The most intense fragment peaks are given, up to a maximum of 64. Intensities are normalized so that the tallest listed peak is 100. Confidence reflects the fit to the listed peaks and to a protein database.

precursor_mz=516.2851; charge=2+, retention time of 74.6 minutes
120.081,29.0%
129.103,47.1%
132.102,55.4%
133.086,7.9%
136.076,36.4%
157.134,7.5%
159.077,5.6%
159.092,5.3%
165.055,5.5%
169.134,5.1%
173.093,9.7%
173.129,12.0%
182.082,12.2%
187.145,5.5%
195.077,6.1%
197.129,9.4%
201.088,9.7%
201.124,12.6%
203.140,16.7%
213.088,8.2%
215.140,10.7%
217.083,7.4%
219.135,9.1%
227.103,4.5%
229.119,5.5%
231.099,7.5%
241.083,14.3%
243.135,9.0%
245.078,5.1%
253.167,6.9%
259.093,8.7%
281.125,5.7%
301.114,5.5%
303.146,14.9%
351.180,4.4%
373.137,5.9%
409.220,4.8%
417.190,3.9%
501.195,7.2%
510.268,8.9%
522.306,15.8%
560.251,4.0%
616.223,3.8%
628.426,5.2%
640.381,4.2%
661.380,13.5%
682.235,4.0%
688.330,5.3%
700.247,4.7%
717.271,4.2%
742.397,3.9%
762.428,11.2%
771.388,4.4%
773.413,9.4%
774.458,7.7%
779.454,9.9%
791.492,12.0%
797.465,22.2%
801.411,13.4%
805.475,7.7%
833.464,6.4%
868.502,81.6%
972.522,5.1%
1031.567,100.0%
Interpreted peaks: 1031.567: precursor; 136.076: Y immonium; 522.306: y4; 241.083: b2; 661.380: y5-NH3; 182.082: y1; 791.492: y6; 762.428: b6-NH3; 779.454: b6; 510.268: b4; 213.088: a2; 774.458: y6-NH3; 833.464: b7-NH3; 409.220: y3
Putative IDs:
- [-17.0265]-QELRLRAY (0.99)
Formula: C46H74N14O13 | Precursor mass error: -0.3 ppm | Bond coverage: 5 of 7 | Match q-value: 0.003 | Protein: DNA-directed RNA polymerase II subunit RPB3 (POLR2C, P19387) | Precursor neutral mass: 1030.556 Da | Residues the ladder does not order: Q1-E2, L3-R4

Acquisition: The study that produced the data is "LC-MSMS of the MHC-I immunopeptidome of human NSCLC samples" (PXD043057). The origin of the sample is Homo sapiens. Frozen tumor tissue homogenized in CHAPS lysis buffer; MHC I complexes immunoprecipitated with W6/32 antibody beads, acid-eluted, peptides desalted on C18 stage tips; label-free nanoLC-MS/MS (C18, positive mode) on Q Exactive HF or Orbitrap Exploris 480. Sample conditions: material: lung tumor tissue; clinical group: non-small cell lung carcinoma; extract: MHC class I immunoprecipitation (W6/32), eluted peptides. No digest: the peptides were measured without adding a protease.